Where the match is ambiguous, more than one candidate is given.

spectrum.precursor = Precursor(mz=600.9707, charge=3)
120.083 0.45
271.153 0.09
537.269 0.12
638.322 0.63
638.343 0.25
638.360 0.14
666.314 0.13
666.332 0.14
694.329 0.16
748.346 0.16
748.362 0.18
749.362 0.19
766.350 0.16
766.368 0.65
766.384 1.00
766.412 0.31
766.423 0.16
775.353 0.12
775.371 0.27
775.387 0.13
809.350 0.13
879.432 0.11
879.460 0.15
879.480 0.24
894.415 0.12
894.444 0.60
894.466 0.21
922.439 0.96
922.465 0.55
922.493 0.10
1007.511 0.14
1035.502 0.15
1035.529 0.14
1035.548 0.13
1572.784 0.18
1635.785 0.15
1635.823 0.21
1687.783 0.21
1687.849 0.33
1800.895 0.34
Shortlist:
#1 IDGRFEGFIQTRGGTF [99%]
Modified residues: none
Chemical formula: C81H121N23O24
Error: -2.9 ppm
Matched intensity: 52%
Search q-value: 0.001
Neutral mass: 1799.890 Da
Order not shown by the fragments: I1-D2, G3-G7, R12-T15
Matched peaks: 766.384: y7, 922.439: b8, 638.322: y6, 894.444: a8, 120.083: imm(F), 1800.895: precursor, 775.371: b7, 1635.823: b15, 749.362: y7-17, 748.362: y7-18, 1572.784: y14, 879.460: y8, 1035.529: b9, 537.269: y5, 271.153: internal-RGG

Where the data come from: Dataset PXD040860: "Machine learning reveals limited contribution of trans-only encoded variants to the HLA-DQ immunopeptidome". The sample is from Homo sapiens. The sample: run type: fraction series; strain: IHW09072; material: HLA-homozygous B lymphoblastoid cells; medium: RPMI with 15% fetal bovine serum and sodium pyruvate; extract: HLA-DQ-bound peptides (SPVL3 antibody affinity eluate); fraction: RP-HPLC fraction 23. Digestion enzyme: none used. The experiment used TripleTOF 5600 as its mass spectrometer.